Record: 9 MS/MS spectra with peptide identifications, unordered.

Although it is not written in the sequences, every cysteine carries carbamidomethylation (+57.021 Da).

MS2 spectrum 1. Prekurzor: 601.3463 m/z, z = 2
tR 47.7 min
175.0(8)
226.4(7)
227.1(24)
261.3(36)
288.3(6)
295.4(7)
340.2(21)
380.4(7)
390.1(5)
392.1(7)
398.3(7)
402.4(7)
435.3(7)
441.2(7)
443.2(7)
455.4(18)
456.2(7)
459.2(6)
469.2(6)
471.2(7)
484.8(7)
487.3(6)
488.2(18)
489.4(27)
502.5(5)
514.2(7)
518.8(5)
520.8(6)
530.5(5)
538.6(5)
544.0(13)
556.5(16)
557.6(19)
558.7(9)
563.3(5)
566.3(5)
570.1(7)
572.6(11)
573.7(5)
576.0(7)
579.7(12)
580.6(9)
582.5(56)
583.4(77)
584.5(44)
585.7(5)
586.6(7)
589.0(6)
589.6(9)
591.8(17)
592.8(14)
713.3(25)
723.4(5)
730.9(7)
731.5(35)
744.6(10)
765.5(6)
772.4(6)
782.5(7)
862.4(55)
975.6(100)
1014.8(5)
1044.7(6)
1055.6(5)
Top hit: ILIMELPTGSK [secure, 99%]
Modified residues: none; Bonds covered: 6 of 10; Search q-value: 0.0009; Source protein: Clathrin heavy chain (Tb10.70.0830, Q38B01); Measured neutral mass: 1200.678 Da
Labelled peaks: 392.1 [y4], 489.4 [y5], 731.5 [y7], 862.4 [y8], 975.6 [y9], 488.2 [y9++], 227.1 [b2], 340.2 [b3], 1055.6 [b10], 443.2 [a4], 782.5 [a7], 713.3 [b6 or y7-H2O]

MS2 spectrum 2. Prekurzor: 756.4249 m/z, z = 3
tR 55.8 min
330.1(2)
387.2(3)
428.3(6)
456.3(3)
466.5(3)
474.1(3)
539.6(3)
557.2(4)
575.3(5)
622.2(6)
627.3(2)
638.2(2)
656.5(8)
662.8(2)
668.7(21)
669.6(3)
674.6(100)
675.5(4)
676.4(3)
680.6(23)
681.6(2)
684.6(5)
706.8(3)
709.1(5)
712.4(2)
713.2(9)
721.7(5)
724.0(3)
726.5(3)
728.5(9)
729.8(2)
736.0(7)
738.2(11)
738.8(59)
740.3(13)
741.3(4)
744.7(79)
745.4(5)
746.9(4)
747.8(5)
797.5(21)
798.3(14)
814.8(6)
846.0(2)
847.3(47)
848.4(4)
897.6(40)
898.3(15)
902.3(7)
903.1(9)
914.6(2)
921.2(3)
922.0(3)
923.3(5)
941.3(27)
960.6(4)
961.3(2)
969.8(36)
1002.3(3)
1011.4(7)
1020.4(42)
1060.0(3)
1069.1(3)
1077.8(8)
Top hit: LDTGSTVDPLAAGILDNVLVKR [probable, 90%]
Modified residues: none; Bonds covered: 9 of 21; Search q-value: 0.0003; Source protein: T-complex protein 1, zeta subunit, putative (Tb11.02.0750, Q386I7); Measured neutral mass: 2266.253 Da
Labelled peaks: 728.5 [y6], 740.3 [y14++], 797.5 [y15++], 847.3 [y16++], 897.6 [y17++], 941.3 [y18++], 969.8 [y19++], 1020.4 [y20++], 680.6 [y20+++], 330.1 [b3], 387.2 [b4], 474.1 [b5], 575.3 [b6], 713.2 [b15++], 557.2 [b6-H2O]

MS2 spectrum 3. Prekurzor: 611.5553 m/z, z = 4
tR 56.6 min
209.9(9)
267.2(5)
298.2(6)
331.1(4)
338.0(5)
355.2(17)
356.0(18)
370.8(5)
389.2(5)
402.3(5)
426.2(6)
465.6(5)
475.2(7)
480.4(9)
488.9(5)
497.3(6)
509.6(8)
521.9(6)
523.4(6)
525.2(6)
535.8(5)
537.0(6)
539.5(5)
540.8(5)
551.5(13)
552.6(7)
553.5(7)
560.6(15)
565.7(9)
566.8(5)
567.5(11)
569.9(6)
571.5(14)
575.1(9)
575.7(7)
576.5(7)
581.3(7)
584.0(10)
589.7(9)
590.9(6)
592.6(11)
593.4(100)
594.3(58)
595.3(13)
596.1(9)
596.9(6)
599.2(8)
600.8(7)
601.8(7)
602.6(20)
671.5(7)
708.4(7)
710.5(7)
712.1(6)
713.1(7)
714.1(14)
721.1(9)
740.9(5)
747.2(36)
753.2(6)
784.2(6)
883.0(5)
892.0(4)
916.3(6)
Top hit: SVVM[Oxidation]EVLGTAVSIGCTIDGEHPR [probable, 90%]
Modified residues: oxidation on M4; Bonds covered: 4 of 22; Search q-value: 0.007; Measured neutral mass: 2442.192 Da
Labelled peaks: 710.5 [y6], 571.5 [y10++], 721.1 [y13++], 892.0 [y17++], 747.2 [y21-H2O+++ or y14-H2O++]

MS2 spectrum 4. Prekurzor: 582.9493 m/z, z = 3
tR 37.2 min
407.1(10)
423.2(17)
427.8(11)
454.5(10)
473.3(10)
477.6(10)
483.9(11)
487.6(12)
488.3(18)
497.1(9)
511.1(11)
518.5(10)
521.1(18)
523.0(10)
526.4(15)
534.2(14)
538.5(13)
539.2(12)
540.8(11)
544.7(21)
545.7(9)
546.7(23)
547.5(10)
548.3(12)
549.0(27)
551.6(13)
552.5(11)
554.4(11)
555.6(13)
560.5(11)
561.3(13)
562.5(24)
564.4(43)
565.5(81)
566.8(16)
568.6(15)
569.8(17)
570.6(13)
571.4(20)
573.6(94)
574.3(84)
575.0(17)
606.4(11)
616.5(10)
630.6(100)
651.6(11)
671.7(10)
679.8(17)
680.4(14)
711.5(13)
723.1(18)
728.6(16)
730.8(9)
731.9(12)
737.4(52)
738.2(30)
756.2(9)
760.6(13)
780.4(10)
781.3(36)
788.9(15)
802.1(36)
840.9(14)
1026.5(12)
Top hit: SGEDVYELHGSSLPTR [secure, 99%]
Modified residues: none; Bonds covered: 8 of 15; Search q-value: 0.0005; Source protein: Centromere protein J C-terminal domain-containing protein (Tb11.02.0810, Q386I1); Measured neutral mass: 1745.826 Da
Labelled peaks: 573.6 [y5], 427.8 [y8++], 549.0 [y10++], 630.6 [y11++], 679.8 [y12++], 737.4 [y13++], 802.1 [y14++], 488.3 [b5], 780.4 [b7]

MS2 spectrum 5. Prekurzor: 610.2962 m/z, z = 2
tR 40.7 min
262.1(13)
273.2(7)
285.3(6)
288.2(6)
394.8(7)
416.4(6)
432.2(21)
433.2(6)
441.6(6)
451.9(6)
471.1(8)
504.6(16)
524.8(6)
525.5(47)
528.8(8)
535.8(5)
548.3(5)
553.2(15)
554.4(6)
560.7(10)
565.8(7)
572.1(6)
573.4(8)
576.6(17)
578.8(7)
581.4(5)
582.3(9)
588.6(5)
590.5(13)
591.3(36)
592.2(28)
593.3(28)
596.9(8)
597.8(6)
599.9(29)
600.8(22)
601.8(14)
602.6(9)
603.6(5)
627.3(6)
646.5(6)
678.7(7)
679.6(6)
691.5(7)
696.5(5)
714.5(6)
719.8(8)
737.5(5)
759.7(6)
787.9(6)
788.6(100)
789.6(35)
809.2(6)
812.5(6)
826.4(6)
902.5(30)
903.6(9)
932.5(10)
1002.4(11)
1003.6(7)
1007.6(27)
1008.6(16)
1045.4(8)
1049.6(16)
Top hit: VAFNPDSWQR [secure, 99%]
Modified residues: none; Bonds covered: 6 of 9; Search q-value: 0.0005; Source protein: ATP-dependent DEAD/H RNA helicase, putative (Tb03.48O8.220, Q582X2); Measured neutral mass: 1218.578 Da
Labelled peaks: 576.6 [y4], 691.5 [y5], 788.6 [y6], 394.8 [y6++], 902.5 [y7], 451.9 [y7++], 1049.6 [y8], 525.5 [y8++], 432.2 [b4], 1045.4 [b9], 285.3 [y2-H2O], 627.3 [b6-NH3], 714.5 [b7-NH3], 433.2 [b4 isotope], 789.6 [y6 isotope], 903.6 [y7 isotope]

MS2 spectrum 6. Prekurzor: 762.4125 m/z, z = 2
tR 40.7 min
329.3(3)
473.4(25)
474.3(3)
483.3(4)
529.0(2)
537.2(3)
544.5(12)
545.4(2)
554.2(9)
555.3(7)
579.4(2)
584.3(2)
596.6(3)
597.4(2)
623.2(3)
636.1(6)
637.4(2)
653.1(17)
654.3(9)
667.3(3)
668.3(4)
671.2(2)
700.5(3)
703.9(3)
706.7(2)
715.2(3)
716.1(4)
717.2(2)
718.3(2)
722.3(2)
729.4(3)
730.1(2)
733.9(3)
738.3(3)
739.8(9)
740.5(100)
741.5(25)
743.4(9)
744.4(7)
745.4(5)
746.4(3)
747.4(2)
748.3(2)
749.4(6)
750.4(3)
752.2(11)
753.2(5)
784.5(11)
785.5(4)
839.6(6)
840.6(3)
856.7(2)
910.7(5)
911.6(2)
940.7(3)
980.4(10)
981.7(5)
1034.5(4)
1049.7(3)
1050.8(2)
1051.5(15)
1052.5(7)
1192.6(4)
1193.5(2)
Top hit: ISIDNAAVPVAPSNR [probable, 90%]
Modified residues: none; Bonds covered: 6 of 14; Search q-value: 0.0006; Source protein: U-box domain-containing protein (Tb03.25B21.20, Q57XK6); Measured neutral mass: 1522.810 Da
Labelled peaks: 473.4 [y4], 544.5 [y5], 740.5 [y7], 839.6 [y8], 910.7 [y9], 981.7 [y10], 784.5 [b8], 1192.6 [y12-H2O], 474.3 [y4 isotope], 545.4 [y5 isotope], 741.5 [y7 isotope], 785.5 [b8 isotope], 840.6 [y8 isotope], 911.6 [y9 isotope], 1193.5 [y12-H2O isotope]

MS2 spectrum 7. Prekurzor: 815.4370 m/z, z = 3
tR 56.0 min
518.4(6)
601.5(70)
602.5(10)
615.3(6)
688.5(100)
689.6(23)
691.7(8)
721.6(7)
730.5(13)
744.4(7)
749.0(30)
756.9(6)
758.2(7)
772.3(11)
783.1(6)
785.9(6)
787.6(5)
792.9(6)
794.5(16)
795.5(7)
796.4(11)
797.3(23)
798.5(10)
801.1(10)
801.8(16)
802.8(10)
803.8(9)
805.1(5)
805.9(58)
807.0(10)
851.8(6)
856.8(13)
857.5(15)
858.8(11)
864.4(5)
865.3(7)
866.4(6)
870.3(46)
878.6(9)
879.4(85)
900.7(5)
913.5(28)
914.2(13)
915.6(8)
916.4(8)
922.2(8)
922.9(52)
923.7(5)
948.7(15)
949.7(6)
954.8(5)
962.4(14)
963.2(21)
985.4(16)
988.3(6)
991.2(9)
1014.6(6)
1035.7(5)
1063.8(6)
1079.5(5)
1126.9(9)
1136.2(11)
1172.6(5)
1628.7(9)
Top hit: GTEITLELKPDALDFLSPETVR [secure, 99%]
Modified residues: none; Bonds covered: 11 of 21; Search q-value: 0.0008; Source protein: Lipophosphoglycan biosynthetic protein, putative (Tb03.28C22.1060, Q57W94); Measured neutral mass: 2443.289 Da
Labelled peaks: 601.5 [y5], 688.5 [y6], 801.8 [y7], 948.7 [y8], 1063.8 [y9], 730.5 [y13++], 794.5 [y14++], 915.6 [y16++], 1079.5 [y19++], 744.4 [b7], 857.5 [b8], 691.7 [b13++], 749.0 [b14++], 879.4 [b16++], 922.9 [b17++], 1035.7 [b19++], 721.6 [y13-H2O++], 870.3 [b16-H2O++], 913.5 [b17-H2O++], 962.4 [b18-H2O++], 1126.9 [b21-H2O++], 602.5 [y5 isotope], 689.6 [y6 isotope], 802.8 [y7 isotope], 949.7 [y8 isotope]

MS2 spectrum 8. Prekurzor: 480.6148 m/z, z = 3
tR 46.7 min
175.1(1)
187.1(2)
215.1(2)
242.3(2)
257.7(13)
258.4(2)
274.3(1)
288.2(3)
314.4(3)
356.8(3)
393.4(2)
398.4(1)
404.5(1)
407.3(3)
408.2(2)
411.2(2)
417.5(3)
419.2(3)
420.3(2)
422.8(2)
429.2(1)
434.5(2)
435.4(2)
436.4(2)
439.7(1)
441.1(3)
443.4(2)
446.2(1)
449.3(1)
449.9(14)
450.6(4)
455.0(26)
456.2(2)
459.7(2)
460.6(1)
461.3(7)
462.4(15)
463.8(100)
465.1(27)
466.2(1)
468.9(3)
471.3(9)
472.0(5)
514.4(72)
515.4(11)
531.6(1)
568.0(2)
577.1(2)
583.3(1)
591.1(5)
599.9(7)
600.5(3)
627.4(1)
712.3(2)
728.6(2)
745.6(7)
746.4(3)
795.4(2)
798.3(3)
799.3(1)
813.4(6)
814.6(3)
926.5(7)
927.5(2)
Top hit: LKIPMETLPEIR [secure, 99%]
Modified residues: none; Bonds covered: 5 of 11; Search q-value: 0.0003; Source protein: Glycerol kinase, glycosomal (GK, Q9NJP9); Measured neutral mass: 1438.823 Da
Labelled peaks: 288.2 [y2], 514.4 [y4], 257.7 [y4++], 599.9 [y10++], 242.3 [b2], 356.8 [b6++], 813.4 [b7], 407.3 [b7++], 926.5 [b8], 463.8 [b8++], 795.4 [b7-H2O], 455.0 [b8-H2O++], 515.4 [y4 isotope], 927.5 [b8 isotope]

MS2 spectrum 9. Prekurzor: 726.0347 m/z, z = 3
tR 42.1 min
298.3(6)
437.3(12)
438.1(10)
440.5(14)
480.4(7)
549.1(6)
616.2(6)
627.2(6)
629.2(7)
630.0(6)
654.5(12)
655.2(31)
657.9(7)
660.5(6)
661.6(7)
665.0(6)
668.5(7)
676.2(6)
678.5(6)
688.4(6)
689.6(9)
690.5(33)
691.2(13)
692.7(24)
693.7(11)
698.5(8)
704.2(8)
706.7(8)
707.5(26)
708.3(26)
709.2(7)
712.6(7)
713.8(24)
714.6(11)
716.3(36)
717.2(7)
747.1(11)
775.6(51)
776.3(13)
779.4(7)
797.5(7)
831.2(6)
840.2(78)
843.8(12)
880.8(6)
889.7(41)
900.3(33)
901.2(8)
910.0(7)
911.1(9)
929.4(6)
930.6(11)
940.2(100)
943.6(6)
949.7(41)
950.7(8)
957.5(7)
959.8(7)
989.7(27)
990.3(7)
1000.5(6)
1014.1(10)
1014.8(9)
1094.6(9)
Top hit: TPVTVEGIAPDRDFSTEVSR [secure, 99%]
Modified residues: none; Bonds covered: 10 of 19; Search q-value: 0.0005; Source protein: Uncharacterized protein (Tb09.211.1390, Q38E16); Measured neutral mass: 2175.082 Da
Labelled peaks: 655.2 [y11++], 690.5 [y12++], 747.1 [y13++], 775.6 [y14++], 840.2 [y15++], 889.7 [y16++], 989.7 [y18++], 692.7 [y19+++], 298.3 [b3], 797.5 [b8], 843.8 [b16++], 480.4 [b5-H2O], 779.4 [b8-H2O], 940.2 [y17++ or y8]

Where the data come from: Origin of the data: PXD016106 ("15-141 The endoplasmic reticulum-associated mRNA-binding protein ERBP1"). The material is from Trypanosoma brucei. The study characterises the Trypanosoma brucei ER-associated mRNA-binding protein ERBP1. Proteins co-purifying with TAP-tagged ERBP1 from bloodstream-form cells were identified by LC-MS in three independent experiments, with TAP-GFP cell lines as control. Proteolytic enzyme: trypsin. MS2 spectra: CID, acquired on LTQ Orbitrap. Fragment masses are of low resolution, good to about 0.5 m/z.